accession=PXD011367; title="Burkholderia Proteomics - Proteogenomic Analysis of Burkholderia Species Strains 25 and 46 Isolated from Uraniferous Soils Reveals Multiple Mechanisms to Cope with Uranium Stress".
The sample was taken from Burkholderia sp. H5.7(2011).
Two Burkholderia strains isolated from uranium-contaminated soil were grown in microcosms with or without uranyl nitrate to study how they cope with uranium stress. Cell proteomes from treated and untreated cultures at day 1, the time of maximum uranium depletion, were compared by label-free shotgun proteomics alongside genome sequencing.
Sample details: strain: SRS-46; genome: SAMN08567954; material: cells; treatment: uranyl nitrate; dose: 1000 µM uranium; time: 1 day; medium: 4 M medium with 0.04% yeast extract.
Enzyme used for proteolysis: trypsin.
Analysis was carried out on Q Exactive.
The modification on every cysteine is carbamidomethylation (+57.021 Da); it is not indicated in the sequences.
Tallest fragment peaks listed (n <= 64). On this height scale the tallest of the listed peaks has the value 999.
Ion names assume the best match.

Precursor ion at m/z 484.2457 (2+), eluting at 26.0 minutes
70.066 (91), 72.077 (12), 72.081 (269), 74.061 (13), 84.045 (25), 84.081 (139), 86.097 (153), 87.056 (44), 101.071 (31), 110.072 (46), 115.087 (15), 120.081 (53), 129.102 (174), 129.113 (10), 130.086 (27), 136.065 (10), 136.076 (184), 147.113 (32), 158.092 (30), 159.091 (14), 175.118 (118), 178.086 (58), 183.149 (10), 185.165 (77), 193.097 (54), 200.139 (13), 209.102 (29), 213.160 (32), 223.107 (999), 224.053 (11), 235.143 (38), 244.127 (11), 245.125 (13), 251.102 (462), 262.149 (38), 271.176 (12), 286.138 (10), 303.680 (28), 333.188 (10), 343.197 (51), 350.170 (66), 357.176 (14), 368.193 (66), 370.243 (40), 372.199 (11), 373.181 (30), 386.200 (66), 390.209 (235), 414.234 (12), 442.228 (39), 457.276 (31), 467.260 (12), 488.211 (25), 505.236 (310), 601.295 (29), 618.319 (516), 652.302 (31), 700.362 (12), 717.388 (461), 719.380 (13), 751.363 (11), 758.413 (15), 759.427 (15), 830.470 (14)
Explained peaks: 175.118 -> y1, 262.149 -> y2, 390.209 -> y3, 505.236 -> y4, 618.319 -> y5, 717.388 -> y6, 251.102 -> b2, 350.170 -> b3, 158.092 -> y1-NH3, 245.125 -> y2-NH3, 372.199 -> y3-H2O, 373.181 -> y3-NH3, 488.211 -> y4-NH3, 601.295 -> y5-NH3, 700.362 -> y6-NH3, 223.107 -> a2, 185.165 -> internal VL-CO, 213.160 -> internal VL, 357.176 -> internal LDQ, 72.081 -> V immonium, 84.045 -> Q-NH3 immonium, 86.097 -> L/I immonium, 101.071 -> Q immonium, 129.113 -> R immonium, 136.076 -> Y immonium
Top hit: SYVLDQSR
Confidence: 0.99
Mods: none; Calculated monoisotopic mass: 966.4771 Da; Precursor mass error: -0.2 ppm; Cleavages seen: 6 of 7; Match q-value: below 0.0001; Precursor neutral mass: 966.477 Da; Stretches of unproven order: S1-Y2